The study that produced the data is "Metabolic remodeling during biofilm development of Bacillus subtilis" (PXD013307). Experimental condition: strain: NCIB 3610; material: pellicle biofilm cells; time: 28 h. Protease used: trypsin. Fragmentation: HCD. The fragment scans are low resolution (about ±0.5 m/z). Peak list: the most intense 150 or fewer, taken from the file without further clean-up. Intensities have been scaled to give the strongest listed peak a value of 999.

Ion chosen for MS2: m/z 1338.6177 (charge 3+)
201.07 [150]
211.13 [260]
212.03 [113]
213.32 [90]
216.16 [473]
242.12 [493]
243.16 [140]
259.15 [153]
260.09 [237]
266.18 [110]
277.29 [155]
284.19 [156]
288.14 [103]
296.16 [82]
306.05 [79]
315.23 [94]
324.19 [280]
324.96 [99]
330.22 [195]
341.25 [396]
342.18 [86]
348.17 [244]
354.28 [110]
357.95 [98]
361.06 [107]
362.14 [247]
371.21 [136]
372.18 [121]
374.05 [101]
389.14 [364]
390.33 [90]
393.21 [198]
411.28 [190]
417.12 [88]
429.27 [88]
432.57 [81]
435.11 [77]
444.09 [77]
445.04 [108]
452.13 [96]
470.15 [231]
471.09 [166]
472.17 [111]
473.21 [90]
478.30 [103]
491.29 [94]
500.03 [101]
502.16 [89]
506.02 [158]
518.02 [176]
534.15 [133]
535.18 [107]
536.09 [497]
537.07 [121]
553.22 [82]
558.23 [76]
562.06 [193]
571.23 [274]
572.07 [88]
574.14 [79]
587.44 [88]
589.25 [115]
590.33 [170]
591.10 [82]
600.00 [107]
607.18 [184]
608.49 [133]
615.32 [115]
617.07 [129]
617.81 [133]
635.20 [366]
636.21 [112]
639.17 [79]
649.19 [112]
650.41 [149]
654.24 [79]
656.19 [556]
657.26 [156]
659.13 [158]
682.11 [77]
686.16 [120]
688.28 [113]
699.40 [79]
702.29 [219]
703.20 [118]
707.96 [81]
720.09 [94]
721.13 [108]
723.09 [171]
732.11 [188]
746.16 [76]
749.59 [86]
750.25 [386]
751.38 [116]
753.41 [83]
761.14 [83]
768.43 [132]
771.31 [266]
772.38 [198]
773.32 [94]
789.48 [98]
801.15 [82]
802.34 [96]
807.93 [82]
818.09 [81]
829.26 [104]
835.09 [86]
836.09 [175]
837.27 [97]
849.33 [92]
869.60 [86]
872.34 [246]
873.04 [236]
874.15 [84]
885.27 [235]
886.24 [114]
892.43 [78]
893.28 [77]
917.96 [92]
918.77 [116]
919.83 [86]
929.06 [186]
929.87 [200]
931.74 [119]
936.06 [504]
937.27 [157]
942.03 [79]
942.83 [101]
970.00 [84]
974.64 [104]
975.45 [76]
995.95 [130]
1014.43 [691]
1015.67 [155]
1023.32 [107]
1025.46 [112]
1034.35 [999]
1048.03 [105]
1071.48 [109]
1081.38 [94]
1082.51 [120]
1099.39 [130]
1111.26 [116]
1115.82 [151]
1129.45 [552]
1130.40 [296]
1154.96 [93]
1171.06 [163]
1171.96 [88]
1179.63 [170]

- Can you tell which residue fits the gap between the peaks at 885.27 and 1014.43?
  The gap equals 129.16 and corresponds to glutamate (E), which has a residue mass of 129.04.

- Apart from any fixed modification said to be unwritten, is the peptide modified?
  Yes, the peptide is modified: oxidation on M5.

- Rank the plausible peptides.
  TSAEM(+15.99)VDWYEELVSKYPIISIEDGLDENDWEGHK
Probability: 99%

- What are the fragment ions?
  1034.35: y18++, 1014.43: y8+, 656.19: y5+, 1129.45: y9+, 536.09: b5+, 242.12: b3-H2O+, 341.25: y3+, 750.25: b7+, 635.20: b6+, 389.14: b4+, 1130.40: y9+ isotope, 771.31: y6+, 260.09: b3+, 885.27: y7+, 470.15: y4+, 1179.63: y20++ or b20++, 657.26: y5+ isotope, 284.19: y2+, 1099.39: b9+, 537.07: b5+ isotope, 751.38: b7+ isotope, 886.24: y7+ isotope, 636.21: b6+ isotope, 1081.38: b9-H2O+, 390.33: b4+ isotope, 639.17: y5-NH3+

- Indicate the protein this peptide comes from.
  Enolase (eno, P37869), residues 266 to 299.

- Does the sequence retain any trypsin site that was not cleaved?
  Yes, 1; the enzyme did not cut after K15.